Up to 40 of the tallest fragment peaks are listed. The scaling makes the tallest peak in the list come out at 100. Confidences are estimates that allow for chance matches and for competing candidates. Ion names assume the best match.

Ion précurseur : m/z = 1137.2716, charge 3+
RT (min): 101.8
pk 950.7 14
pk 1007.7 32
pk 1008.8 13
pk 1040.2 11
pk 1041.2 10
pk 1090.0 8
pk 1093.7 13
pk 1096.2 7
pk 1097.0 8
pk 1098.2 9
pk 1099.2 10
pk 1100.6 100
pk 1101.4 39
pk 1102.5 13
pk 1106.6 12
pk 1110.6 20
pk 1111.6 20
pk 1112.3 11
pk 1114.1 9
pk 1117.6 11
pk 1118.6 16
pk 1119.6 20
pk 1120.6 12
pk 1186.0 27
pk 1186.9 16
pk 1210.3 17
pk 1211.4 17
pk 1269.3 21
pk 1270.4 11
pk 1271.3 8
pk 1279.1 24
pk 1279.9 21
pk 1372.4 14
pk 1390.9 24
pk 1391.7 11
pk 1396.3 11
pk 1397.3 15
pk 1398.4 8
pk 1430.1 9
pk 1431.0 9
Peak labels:
  1007.7 y19^2
  1100.6 y20^2 +W
  1040.2 b12
  1210.3 b14 +AV
  1396.3 b15 +W
  1119.6 b23^2
Possible sequences:
* GGLGEQVAASGIAVWNPAFDVTPANLITGIITEK: 0.60
Neutral mass: 3408.793 Da

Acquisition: Digestion of the proteins employed trypsin. MS2 fragmentation method: CID. Fragment m/z values are accurate only to about 0.5.